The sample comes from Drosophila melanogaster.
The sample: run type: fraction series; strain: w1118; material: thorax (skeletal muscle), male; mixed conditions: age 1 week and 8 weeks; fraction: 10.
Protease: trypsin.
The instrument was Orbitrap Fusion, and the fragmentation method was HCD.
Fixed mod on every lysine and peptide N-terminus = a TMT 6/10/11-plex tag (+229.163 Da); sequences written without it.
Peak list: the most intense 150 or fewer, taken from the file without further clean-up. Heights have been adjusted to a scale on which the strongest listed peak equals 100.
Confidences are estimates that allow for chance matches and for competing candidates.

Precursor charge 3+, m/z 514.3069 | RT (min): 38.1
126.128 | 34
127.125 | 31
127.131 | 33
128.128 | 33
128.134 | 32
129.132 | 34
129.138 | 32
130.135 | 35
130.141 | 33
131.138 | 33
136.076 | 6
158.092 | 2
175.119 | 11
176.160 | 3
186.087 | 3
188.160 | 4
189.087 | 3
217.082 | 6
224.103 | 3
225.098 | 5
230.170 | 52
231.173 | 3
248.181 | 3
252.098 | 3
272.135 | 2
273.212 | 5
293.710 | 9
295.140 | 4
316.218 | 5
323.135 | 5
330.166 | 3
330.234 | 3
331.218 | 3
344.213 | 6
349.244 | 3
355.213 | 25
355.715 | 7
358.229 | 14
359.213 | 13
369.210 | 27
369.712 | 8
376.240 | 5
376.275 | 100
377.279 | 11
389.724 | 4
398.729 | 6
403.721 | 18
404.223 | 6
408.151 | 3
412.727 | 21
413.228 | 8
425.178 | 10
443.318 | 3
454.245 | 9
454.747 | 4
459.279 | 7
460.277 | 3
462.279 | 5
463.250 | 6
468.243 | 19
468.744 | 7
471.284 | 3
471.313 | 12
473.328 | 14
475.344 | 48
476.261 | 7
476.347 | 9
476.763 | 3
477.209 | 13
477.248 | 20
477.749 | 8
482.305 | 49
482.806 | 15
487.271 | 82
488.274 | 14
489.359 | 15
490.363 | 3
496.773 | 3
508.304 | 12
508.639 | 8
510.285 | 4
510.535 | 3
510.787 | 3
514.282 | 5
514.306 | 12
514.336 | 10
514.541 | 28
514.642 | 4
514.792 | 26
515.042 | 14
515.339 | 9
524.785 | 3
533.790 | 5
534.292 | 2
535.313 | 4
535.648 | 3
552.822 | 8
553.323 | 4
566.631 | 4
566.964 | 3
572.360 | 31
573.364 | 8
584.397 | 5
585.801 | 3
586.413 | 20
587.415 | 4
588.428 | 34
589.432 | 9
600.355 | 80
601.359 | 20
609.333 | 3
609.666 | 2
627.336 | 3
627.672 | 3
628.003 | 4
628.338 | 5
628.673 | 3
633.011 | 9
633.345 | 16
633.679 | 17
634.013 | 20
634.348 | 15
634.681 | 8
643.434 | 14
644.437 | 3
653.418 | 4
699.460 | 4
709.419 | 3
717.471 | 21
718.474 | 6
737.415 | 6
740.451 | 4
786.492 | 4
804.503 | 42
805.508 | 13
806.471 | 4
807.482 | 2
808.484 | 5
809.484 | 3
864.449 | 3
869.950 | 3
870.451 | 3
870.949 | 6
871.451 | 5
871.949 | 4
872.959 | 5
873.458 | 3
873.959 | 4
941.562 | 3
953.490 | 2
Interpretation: EQIHSELVK (confidence 99%)
Elemental formula: C63[13C]8H119N15[15N]2O20
Calculated monoisotopic mass: 1539.9026 Da
Precursor error: -2.4 ppm
Matched intensity: 64%
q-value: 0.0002
Protein: KAT8 regulatory NSL complex subunit 2 (dgt1, A0A0B4LHU7)
Protein positions: 30-38
Species: Drosophila melanogaster
Observed mass: 1539.899 Da
Order not fixed by the main ion series: none
Labelled peaks:
ion	m/z
reporter ion	126.128
reporter ion	127.125
reporter ion	127.131
reporter ion	128.128
reporter ion	128.134
reporter ion	129.132
reporter ion	129.138
reporter ion	130.135
reporter ion	130.141
reporter ion	131.138
internal SE-CO	189.087
internal SE	217.082
internal HS	225.098
cleaved tag	230.170
cleaved tag iso1	231.173
internal SEL	330.166
a1+	331.218
b1+	359.213
b4++	369.210
b4++ iso1	369.712
y1+	376.275
y1+ iso1	377.279
b5-H2O++	403.721
b5-H2O++ iso1	404.223
b5++	412.727
b5++ iso1	413.228
a2+	459.279
y6-H2O++	462.279
b6-H2O++	468.243
b6-H2O++ iso1	468.744
y6++	471.284
y2+	475.344
y2+ iso1	476.347
b6++	477.248
b6++ iso1	477.749
b2+	487.271
b2+ iso1	488.274
precursor-H2O+++	508.304
precursor-H2O+++ iso1	508.639
precursor+++	514.306
precursor+++ iso1	514.642
b7-H2O++	524.785
b7++	533.790
b7++ iso1	534.292
a3+	572.360
a3+ iso1	573.364
y3+	588.428
y3+ iso1	589.432
b3+	600.355
b3+ iso1	601.359
y4-H2O+	699.460
a4+	709.419
y4+	717.471
y4+ iso1	718.474
b4+	737.415
y5-H2O+	786.492
y5+	804.503
y5+ iso1	805.508
y6+	941.562
b6+	953.490